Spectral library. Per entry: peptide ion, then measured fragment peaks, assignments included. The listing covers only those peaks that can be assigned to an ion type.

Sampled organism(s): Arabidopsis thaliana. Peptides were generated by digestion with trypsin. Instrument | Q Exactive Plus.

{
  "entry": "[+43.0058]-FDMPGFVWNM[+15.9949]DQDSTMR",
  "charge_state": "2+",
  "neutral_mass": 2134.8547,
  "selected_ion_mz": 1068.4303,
  "mass_to_charge": [120.081,155.081,163.086,175.119,191.081,302.150,306.108,401.219,437.150,494.237,609.269,737.327,850.365,852.351,999.400,1049.427,1113.435,1235.514,1299.503,1334.574,1398.575,1635.725,1699.736],
  "rel_int": [34,32,7,13,37,97,100,45,34,50,9,28,24,14,12,23,37,95,71,23,29,42,12],
  "annotation": ["imm F","internal PG","a1","y1","b1","internal PGF","b2","internal PGFV","b3","y4","y5","y6","y14^2","y7","y8","y9-CH4SO","y9","y10-CH4SO","y10","y11-CH4SO","y11","y14-CH4SO","y14"]
}
Confidence: probable, 85%